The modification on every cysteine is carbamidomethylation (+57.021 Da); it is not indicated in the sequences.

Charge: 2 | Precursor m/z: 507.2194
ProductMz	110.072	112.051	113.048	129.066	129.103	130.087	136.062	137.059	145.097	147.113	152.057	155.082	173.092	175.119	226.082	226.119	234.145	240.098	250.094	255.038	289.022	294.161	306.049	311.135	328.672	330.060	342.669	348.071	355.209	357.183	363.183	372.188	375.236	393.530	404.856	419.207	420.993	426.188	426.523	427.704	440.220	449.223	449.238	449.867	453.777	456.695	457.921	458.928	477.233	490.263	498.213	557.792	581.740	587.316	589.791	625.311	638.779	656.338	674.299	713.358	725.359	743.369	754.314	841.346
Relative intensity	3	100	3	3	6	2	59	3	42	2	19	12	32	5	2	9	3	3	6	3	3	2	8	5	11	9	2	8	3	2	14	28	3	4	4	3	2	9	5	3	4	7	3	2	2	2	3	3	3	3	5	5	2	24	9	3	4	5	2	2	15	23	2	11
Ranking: {"TASS(ph)PDSLR": "secure"}
PTMs: phosphorylation on S4; Chemical formula: C37H65N12O19P; Monoisotopic mass: 1012.4227 Da; Explained intensity: 36%; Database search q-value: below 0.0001; Observed mass: 1012.424 Da; Order not fixed by the main ion series: S7-L8
Ions assigned:
- a(2), 145.10
- b(2), 173.09
- y(7)-H3PO4^2, 372.19
- y(5), 587.32
- y(7)-H3PO4, 743.37
- b(2)-H2O, 155.08
- y(7), 841.35
- y(6)-H3PO4^2, 328.67
- y(1), 175.12
- y(6)-H3PO4, 656.34
- precursor-H2O^2, 498.21
- y(3), 375.24
- y(4), 490.26
- y(6), 754.31
- y(5)^2, 294.16
- y(8)^2, 456.70

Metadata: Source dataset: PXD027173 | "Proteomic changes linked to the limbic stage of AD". Sample species: Homo sapiens. Cryostat sections lysed in SDS/DTT, alkylated, ethanol precipitated; lysines chemically acetylated with NAS-d3 for global/acetylome, or Fe(III)-IMAC phosphopeptide enrichment; tryptic digestion; nanoLC C18 on Q Exactive HF-X, top20 or top15 DDA. Experimental condition: material: brain tissue, entorhinal cortex; clinical group: Alzheimer's disease (Braak stage III-IV); extract: Fe(III)-IMAC phosphopeptide enrichment. Proteins were proteolysed with trypsin. The method of fragmentation was HCD.